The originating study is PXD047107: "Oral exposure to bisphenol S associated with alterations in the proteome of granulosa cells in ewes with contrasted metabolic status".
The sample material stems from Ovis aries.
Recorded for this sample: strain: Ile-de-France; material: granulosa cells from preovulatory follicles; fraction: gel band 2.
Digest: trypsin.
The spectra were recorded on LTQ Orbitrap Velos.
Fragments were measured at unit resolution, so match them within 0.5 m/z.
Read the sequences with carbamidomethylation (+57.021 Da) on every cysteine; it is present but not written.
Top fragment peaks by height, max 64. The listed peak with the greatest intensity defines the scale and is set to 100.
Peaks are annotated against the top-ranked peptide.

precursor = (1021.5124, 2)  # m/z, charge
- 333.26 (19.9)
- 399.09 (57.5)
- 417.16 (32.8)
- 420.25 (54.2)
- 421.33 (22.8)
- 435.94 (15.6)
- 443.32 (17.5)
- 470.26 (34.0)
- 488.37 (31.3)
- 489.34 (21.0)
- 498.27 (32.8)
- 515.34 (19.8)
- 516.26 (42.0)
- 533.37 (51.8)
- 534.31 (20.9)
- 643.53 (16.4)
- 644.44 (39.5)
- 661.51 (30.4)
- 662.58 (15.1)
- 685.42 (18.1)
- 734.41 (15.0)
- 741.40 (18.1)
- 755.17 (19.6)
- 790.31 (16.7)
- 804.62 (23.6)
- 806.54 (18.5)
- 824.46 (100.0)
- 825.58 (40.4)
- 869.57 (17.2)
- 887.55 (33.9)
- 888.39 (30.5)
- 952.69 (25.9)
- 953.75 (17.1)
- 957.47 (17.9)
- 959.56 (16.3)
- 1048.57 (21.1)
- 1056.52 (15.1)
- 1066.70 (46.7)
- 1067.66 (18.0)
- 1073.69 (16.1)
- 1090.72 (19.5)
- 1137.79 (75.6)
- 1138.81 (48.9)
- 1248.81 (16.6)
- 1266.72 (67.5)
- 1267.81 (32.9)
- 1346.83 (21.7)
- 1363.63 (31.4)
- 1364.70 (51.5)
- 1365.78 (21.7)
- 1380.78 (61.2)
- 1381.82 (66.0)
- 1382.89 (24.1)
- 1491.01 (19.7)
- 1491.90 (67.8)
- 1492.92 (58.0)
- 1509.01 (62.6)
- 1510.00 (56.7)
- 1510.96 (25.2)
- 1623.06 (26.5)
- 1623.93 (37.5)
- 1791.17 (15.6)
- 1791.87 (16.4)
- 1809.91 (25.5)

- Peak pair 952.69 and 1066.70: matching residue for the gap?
  gap=114.01; residue=asparagine (N); residue mass=114.04

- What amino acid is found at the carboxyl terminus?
  Lysine (K).

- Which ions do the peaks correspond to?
  y7 = 824.46 | y10 = 1137.79 | y11 = 1266.72 | b12 = 1381.82 | y13 = 1509.01 | y12 = 1380.78 | y13+i = 1510.00 | y4 = 420.25 | y5 = 533.37 | y10+i = 1138.81 | y9 = 1066.70 | b5-H2O = 516.26 | y7+i = 825.58 | b6-H2O or y6-NH3 = 644.44 | b8-H2O = 887.55 | y11+i = 1267.81 | b4-H2O = 417.16 | y6 = 661.51 | b14 = 1623.06 | y8 = 952.69 | b12+i = 1382.89 | y14²⁺ = 804.62 | y9-H2O = 1048.57 | y3 = 333.26 | y5-H2O = 515.34 | y13²⁺ = 755.17 | b10 = 1090.72 | y7-H2O = 806.54 | y9+i = 1067.66 | y17²⁺ = 957.47 | y8+i = 953.75 | y11-H2O = 1248.81 | b16-NH3 = 1791.87 | y6-H2O = 643.53 | b9-NH3 = 959.56

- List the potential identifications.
  EGFTVQNEANKYQLSVSK (99%)

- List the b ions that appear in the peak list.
  b10, b12 and b14.

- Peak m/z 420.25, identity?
  At m/z 420.25 the ion is y4, which denotes the last 4 residues (SVSK), charge 1+.

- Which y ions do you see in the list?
  y3, y4, y5, y6, y7, y8, y9, y10, y11, y12, y13, y14 and y17.